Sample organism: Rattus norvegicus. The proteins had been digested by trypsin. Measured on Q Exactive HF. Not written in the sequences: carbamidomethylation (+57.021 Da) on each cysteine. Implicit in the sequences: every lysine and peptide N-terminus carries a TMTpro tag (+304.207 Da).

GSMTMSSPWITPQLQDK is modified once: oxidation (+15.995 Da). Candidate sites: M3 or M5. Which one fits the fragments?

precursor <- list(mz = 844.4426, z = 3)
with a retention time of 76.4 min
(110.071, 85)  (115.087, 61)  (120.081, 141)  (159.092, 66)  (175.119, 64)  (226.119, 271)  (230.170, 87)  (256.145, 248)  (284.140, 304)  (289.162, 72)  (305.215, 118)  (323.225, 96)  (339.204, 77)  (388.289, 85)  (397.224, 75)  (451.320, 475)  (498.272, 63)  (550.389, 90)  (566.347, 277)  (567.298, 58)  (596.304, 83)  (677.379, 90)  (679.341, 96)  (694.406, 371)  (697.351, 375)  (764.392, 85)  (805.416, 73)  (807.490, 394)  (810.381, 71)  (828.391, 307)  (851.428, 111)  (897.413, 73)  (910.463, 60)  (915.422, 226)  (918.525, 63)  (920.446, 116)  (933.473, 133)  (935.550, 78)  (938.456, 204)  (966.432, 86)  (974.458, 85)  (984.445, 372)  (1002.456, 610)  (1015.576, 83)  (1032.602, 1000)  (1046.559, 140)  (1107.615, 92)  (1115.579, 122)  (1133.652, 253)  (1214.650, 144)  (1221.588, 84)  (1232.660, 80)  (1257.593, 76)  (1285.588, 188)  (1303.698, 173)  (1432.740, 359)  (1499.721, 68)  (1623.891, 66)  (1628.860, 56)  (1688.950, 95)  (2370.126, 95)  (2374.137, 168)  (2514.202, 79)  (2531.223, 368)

site: M3 | peptide: GSM(ox)TMSSPWITPQLQDK. The observation of b3 at 596.304 and b4 at 697.351 is consistent with M3 and inconsistent with M5.

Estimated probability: 0.99
Fragment annotation: 159.092 imm(W), 226.119 internal-PQ, 256.145 internal-PW-CO, 284.140 internal-PW, 305.215 whole tag, 339.204 internal-PQL, 397.224 internal-PWI, 451.320 y1, 498.272 internal-PWIT, 566.347 y2, 596.304 b3, 677.379 y3-NH3, 679.341 b4-H2O, 694.406 y3, 697.351 b4, 764.392 b5-CH4SO, 807.490 y4, 810.381 b5-H2O, 828.391 b5, 851.428 b6-CH4SO, 897.413 b6-H2O, 915.422 b6, 918.525 y5-NH3, 935.550 y5, 938.456 b7-CH4SO, 974.458 a7, 984.445 b7-H2O, 1002.456 b7, 1015.576 y6-NH3, 1032.602 y6, 1133.652 y7, 1221.588 b9-CH4SO, 1257.593 a9, 1285.588 b9, 1499.721 b11